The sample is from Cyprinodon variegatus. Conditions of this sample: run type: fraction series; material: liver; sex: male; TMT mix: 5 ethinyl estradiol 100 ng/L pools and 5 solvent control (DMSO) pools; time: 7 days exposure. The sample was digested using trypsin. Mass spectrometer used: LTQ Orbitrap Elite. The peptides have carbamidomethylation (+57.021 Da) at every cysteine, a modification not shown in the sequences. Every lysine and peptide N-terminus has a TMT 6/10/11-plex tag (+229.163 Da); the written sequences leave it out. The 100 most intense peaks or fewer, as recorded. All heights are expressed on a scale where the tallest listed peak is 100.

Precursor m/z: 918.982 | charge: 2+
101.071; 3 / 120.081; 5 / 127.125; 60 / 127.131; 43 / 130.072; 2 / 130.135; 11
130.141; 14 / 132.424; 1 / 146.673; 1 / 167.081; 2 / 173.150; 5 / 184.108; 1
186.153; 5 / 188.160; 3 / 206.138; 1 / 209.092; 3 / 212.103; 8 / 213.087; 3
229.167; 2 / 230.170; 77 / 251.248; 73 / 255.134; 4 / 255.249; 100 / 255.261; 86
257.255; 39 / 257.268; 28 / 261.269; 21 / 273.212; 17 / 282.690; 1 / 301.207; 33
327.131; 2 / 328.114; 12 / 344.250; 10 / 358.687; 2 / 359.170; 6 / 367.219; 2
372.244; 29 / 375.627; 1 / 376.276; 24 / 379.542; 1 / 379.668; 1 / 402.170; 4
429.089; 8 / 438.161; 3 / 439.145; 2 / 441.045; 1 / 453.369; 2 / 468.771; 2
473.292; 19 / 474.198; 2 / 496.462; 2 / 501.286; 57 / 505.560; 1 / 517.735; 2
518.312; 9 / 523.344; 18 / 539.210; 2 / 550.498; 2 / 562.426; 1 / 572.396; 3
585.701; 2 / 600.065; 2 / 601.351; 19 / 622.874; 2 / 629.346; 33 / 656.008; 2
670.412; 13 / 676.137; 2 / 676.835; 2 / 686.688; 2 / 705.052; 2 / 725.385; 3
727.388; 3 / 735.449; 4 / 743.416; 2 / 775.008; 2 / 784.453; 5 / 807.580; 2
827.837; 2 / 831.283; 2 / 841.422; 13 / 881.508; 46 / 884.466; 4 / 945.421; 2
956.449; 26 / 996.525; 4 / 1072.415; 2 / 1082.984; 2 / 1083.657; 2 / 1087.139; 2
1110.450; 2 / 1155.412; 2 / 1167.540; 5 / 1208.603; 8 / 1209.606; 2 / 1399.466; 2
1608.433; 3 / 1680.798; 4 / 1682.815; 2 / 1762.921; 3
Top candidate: AAEQPDDPNFFK
Certainty: 0.99
Molecular formula: C78[13C]8H127N17[15N]2O25
Intensity explained: 55%
Bonds covered: 10 of 11
Protein's organism: Cyprinodon variegatus
Measured neutral mass: 1835.949 Da
Order taken from the database: P5-D6
Explained peaks: {"376.276": "y1", "523.344": "y2", "670.412": "y3", "784.453": "y4", "881.508": "y5", "996.525": "y6", "1208.603": "y8", "301.207": "b1", "372.244": "b2", "501.286": "b3", "629.346": "b4", "841.422": "b6", "956.449": "b7", "1167.540": "b9", "273.212": "a1", "344.250": "a2", "473.292": "a3", "601.351": "a4", "327.131": "int DPN", "328.114": "int PDD", "359.170": "int PNF", "474.198": "int DPNF", "539.210": "int PDDPN", "101.071": "imm. Q", "120.081": "imm. F", "230.170": "tag ion", "127.125": "tag reporter", "127.131": "tag reporter", "130.135": "tag reporter", "130.141": "tag reporter", "1209.606": "y8 M+1"}